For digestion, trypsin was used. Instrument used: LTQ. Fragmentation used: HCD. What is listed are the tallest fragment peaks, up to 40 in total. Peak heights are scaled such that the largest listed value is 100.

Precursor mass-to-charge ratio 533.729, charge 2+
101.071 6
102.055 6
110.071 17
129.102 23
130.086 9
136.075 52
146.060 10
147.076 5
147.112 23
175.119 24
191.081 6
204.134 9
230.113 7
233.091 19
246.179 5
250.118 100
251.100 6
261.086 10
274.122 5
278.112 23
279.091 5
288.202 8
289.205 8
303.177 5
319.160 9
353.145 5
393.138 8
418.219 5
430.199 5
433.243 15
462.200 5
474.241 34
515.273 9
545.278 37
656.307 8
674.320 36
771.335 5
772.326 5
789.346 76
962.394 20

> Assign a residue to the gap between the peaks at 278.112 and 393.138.
The match is aspartate (D): gap 115.026, residue mass 115.027.

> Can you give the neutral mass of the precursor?
From (m/z − 1.00728) × 2 we get 1065.443 Da.

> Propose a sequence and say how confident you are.
NYDEAGNQR
Estimated confidence: 99%

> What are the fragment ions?
175.119 y1, 303.177 y2, 474.241 y4, 545.278 y5, 674.320 y6, 789.346 y7, 278.112 b2, 393.138 b3, 656.307 y6-H2O, 771.335 y7-H2O, 772.326 y7-NH3, 261.086 b2-NH3, 250.118 a2, 101.071 immonium Q, 102.055 immonium E, 136.075 immonium Y

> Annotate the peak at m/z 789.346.
Ion y7 is the peak at m/z 789.346: the last 7 residues (DEAGNQR), charge 1+.